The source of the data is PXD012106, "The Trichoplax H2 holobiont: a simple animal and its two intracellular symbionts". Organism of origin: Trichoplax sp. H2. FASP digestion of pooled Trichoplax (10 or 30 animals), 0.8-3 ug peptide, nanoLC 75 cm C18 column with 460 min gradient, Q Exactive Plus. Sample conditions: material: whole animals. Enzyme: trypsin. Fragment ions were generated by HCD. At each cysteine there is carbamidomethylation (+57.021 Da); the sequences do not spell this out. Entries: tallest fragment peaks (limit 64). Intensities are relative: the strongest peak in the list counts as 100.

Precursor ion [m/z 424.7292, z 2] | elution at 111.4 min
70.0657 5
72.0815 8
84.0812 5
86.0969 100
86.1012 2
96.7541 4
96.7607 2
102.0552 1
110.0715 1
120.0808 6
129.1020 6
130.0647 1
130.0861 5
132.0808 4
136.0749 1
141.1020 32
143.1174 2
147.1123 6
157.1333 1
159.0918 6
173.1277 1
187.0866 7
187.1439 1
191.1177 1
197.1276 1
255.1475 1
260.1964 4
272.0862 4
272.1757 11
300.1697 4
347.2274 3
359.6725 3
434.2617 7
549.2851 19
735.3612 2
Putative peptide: LWDSSLK
Match confidence: 99%
PTMs: none
Formula: C39H61N9O12
Error: -0.1 ppm
Intensity explained: 68%
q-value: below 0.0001
Protein match: Uncharacterized protein (TRIADDRAFT_63428, B3SAR2)
Protein positions: 392-398
Observed mass: 847.444 Da
Peaks accounted for:
86.0969: Imm-L/I
549.2851: y_5
272.1757: a_2
434.2617: y_4
147.1123: y_1
129.1020: y_1-H2O
159.0918: Imm-W
84.0812: Imm-K-NH3
130.0861: y_1-NH3
260.1964: y_2
300.1697: b_2
347.2274: y_3
359.6725: y_6-NH3^2
735.3612: y_6